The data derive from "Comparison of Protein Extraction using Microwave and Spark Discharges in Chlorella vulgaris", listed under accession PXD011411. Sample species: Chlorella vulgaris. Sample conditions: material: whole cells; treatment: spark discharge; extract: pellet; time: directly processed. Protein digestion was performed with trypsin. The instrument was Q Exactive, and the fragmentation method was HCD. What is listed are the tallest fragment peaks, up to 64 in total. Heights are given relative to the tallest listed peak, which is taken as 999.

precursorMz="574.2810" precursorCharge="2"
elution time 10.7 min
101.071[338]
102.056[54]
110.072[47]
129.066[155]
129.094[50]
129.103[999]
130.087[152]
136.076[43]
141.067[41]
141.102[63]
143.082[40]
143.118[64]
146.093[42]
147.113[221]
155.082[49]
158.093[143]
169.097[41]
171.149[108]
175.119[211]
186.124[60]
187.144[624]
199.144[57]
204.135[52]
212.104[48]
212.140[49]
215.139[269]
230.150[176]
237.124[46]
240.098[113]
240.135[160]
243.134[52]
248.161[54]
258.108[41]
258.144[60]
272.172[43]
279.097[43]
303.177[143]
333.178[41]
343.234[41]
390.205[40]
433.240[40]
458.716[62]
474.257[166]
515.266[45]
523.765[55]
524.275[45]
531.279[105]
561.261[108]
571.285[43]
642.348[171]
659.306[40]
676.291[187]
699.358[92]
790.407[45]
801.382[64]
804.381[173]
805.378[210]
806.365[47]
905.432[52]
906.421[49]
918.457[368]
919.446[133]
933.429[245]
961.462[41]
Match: TLEKDEEQR [0.99]
Share of listed intensity explained: 33% | Backbone bonds with an ion: 7 of 8 | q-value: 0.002
Ions assigned:
187.144  a2
101.071  immonium Q
215.139  b2
933.429  y7
175.119  y1
676.291  y5
804.381  y6
303.177  y2
158.093  y1-NH3
561.261  y4
523.765  y8(2+)
102.056  immonium E